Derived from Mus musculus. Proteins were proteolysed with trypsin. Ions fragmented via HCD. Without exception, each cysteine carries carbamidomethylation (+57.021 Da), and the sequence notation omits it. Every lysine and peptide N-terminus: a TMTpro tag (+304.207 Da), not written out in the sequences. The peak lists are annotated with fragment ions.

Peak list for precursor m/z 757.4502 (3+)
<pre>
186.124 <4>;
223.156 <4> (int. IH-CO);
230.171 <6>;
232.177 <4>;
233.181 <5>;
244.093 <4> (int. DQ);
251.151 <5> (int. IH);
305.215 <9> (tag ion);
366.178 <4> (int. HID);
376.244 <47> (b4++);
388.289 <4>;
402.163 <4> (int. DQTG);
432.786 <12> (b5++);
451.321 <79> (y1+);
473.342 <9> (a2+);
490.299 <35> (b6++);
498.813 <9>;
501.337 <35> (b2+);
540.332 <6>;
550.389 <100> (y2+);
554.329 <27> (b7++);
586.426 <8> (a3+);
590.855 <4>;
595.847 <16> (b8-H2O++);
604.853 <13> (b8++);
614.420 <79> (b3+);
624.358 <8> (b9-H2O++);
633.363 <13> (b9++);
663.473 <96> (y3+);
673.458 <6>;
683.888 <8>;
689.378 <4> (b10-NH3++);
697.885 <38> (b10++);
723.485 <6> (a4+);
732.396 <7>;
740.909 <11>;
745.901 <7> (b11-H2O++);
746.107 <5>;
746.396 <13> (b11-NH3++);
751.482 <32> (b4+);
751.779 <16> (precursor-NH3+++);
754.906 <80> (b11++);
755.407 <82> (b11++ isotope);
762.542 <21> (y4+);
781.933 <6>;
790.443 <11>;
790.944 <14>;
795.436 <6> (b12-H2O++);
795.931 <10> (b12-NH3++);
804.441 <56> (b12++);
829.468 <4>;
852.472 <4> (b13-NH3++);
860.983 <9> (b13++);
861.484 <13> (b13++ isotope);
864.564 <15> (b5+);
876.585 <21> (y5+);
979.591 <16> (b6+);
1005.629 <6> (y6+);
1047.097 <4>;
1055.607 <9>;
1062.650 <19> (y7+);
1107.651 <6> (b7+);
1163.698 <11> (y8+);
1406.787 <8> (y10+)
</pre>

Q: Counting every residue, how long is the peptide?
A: Length: 15 residues.

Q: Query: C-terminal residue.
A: Residue: lysine (K).

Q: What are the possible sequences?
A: PVIHIDQTGENVIVK (prob. 99%)